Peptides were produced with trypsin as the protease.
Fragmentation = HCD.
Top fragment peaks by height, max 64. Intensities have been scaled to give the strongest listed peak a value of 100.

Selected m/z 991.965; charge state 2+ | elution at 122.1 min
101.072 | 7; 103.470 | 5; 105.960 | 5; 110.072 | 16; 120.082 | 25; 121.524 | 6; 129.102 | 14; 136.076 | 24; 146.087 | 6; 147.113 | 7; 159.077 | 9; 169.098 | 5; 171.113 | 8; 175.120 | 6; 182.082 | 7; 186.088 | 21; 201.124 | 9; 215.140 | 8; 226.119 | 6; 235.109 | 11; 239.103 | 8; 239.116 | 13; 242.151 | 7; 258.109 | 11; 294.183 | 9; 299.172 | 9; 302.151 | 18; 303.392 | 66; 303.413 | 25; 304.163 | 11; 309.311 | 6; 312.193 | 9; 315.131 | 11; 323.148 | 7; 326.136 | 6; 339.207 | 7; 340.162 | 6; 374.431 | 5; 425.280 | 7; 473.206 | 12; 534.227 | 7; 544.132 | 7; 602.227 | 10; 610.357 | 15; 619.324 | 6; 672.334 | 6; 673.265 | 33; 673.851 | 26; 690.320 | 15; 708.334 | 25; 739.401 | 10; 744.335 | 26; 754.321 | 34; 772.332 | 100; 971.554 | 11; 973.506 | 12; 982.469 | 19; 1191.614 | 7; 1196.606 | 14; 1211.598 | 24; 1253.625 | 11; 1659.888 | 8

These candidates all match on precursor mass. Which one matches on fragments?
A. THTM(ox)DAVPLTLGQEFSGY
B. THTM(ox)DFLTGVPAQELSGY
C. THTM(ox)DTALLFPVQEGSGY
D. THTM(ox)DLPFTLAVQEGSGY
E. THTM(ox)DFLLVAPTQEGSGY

Result: A, THTM(ox)DAVPLTLGQEFSGY. Count of matched b and y ions: 13 for A, 7 for B, 7 for C, 7 for D and 7 for E.

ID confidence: very strong, 99%
Ions assigned:
m/z 101.072: Imm-Q
m/z 110.072: Imm-H
m/z 120.082: Imm-F
m/z 136.076: Imm-Y
m/z 171.113: AV internal
m/z 182.082: y1
m/z 186.088: GQ internal
m/z 215.140: LT internal
m/z 235.109: FS internal
m/z 239.103: y2
m/z 239.116: b2
m/z 258.109: QE internal
m/z 294.183: PLT-H2O internal
m/z 299.172: LGQ internal
m/z 312.193: PLT internal
m/z 315.131: GQE internal
m/z 326.136: y3
m/z 340.162: b3
m/z 425.280: PLTL internal
m/z 473.206: y4
m/z 602.227: b5
m/z 610.357: PLTLGQ internal
m/z 673.265: b6
m/z 708.334: b7-CH4SO
m/z 744.335: a7
m/z 754.321: b7-H2O
m/z 772.332: b7
m/z 982.469: b9
m/z 1196.606: b11
m/z 1211.598: y11
m/z 1253.625: b12